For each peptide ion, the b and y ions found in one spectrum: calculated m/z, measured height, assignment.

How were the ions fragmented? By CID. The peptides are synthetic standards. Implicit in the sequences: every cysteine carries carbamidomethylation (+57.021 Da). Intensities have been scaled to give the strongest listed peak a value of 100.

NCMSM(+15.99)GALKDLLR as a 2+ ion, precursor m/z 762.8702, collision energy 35
(1119.619 : 100) (y10)
(401.287 : 83) (y3)
(516.314 : 83) (y4)
(705.849 : 83) (y12²⁺)
(885.552 : 83) (y8)
(625.833 : 67) (y11²⁺)
(1124.453 : 67) (b10)
(644.409 : 50) (y5)
(275.081 : 33) (b2)
(406.121 : 33) (b3)
(757.493 : 33) (y6)
(828.530 : 33) (y7)
(1032.587 : 33) (y9)
(1250.660 : 33) (y11)
(1350.621 : 33) (b12)
(560.313 : 17) (y10²⁺)
(697.210 : 17) (b6)

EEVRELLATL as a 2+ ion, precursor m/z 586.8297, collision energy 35
(521.282 : 100) (b9²⁺)
(940.510 : 49) (b8)
(869.473 : 37) (b7)
(233.150 : 31) (y2)
(756.389 : 15) (b6)
(304.187 : 14) (y3)
(470.759 : 10) (b8²⁺)
(417.271 : 9) (y4)
(1041.557 : 5) (b9)
(815.499 : 3) (y7)
(514.262 : 2) (b4)
(522.308 : 2) (y9²⁺)
(530.355 : 2) (y5)
(914.567 : 2) (y8)
(259.092 : 1) (b2)
(643.305 : 1) (b5)

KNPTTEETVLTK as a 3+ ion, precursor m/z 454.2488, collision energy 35
(557.293 : 100) (b10²⁺)
(690.403 : 63) (y6)
(400.693 : 59) (b7²⁺)
(361.245 : 57) (y3)
(561.361 : 51) (y5)
(336.172 : 43) (b6²⁺)
(441.246 : 43) (b4)
(542.293 : 43) (b5)
(607.817 : 29) (b11²⁺)
(248.160 : 27) (y2)
(410.227 : 24) (y7²⁺)
(460.313 : 22) (y4)
(671.336 : 22) (b6)
(500.751 : 20) (b9²⁺)
(345.705 : 18) (y6²⁺)
(221.126 : 10) (b4²⁺)
(281.184 : 10) (y5²⁺)
(559.801 : 10) (y10²⁺)
(616.822 : 10) (y11²⁺)
(819.446 : 8) (y7)
(147.113 : 6) (y1)
(230.660 : 6) (y4²⁺)
(243.145 : 6) (b2)
(271.650 : 4) (b5²⁺)
(340.198 : 4) (b3)
(800.378 : 4) (b7)
(901.426 : 2) (b8)
(920.494 : 2) (y8)

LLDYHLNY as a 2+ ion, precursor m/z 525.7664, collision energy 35
(824.357 : 100) (y6)
(227.175 : 24) (b2)
(869.452 : 23) (b7)
(469.224 : 11) (y7²⁺)
(709.330 : 11) (y5)
(435.229 : 10) (b7²⁺)
(182.081 : 9) (y1)
(342.202 : 8) (b3)
(937.441 : 7) (y7)
(412.682 : 5) (y6²⁺)
(546.267 : 5) (y4)
(755.409 : 5) (b6)
(409.208 : 4) (y3)
(642.325 : 4) (b5)
(296.124 : 3) (y2)
(378.208 : 1) (b6²⁺)
(505.266 : 1) (b4)

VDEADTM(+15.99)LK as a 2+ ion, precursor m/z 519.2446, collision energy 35
(823.387 : 100) (y7)
(623.307 : 70) (y5)
(694.344 : 61) (y6)
(215.103 : 49) (b2)
(508.280 : 27) (y4)
(344.145 : 24) (b3)
(938.414 : 22) (y8)
(415.182 : 20) (b4)
(469.710 : 10) (y8²⁺)
(407.232 : 9) (y3)
(412.197 : 8) (y7²⁺)
(530.209 : 8) (b5)
(260.197 : 7) (y2)
(891.376 : 5) (b8)
(631.257 : 3) (b6)
(778.292 : 3) (b7)

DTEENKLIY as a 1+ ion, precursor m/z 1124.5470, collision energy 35
(943.473 : 100) (b8)
(830.389 : 59) (b7)
(717.305 : 13) (b6)
(1009.520 : 8) (y8)
(589.210 : 7) (b5)
(908.472 : 6) (y7)
(475.167 : 3) (b4)
(536.344 : 3) (y4)
(650.387 : 3) (y5)
(779.430 : 2) (y6)

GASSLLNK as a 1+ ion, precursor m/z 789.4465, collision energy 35
(661.388 : 100) (y6)
(374.240 : 84) (y3)
(261.156 : 57) (y2)
(643.341 : 56) (b7)
(529.298 : 54) (b6)
(574.356 : 48) (y5)
(416.214 : 45) (b5)
(487.324 : 32) (y4)
(303.130 : 5) (b4)
(732.425 : 2) (y7)

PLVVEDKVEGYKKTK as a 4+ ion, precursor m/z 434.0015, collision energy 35
(399.228 : 100) (y10³⁺)
(508.287 : 64) (y13³⁺)
(540.824 : 40) (y9²⁺)
(545.982 : 31) (y14³⁺)
(712.393 : 24) (y12²⁺)
(538.324 : 20) (b5)
(662.859 : 20) (y11²⁺)
(653.350 : 18) (b6)
(211.144 : 14) (b2)
(362.721 : 13) (y6²⁺)
(475.265 : 13) (y12³⁺)
(476.777 : 13) (y8²⁺)
(360.885 : 11) (y9³⁺)
(310.213 : 10) (b3)
(409.281 : 9) (b4)
(495.949 : 9) (b13³⁺)
(529.631 : 9) (b14³⁺)
(598.338 : 7) (y10²⁺)
(505.282 : 6) (b9²⁺)
(504.350 : 3) (y4)
(376.255 : 2) (y3)
(761.927 : 2) (y13²⁺)
(248.160 : 1) (y2)
(391.226 : 1) (b7²⁺)
(724.435 : 1) (y6)